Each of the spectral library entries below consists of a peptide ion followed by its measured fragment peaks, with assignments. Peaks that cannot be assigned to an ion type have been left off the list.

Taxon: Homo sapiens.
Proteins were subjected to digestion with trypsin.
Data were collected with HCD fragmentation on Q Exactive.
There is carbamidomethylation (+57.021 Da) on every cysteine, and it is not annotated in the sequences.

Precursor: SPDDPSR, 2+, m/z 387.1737
[112.087, 5.3] "R-NH3 immonium"
[157.096, 35.5] "a2+"
[158.091, 6.2] "y1-NH3+"
[175.118, 39.0] "y1+"
[185.091, 25.3] "b2+"
[213.086, 14.5] "int. PD"
[262.150, 3.4] "y2+"
[282.106, 3.4] "b3-H2O+"
[328.112, 10.4] "int. PDD"
[341.190, 5.3] "y3-H2O+"
[342.173, 6.4] "y3-NH3+"
[343.657, 17.7] "y6++"
[359.202, 100.0] "y3+"
[474.226, 15.3] "y4+"
[589.255, 30.8] "y5+"
[686.303, 4.8] "y6+"
How sure: 99%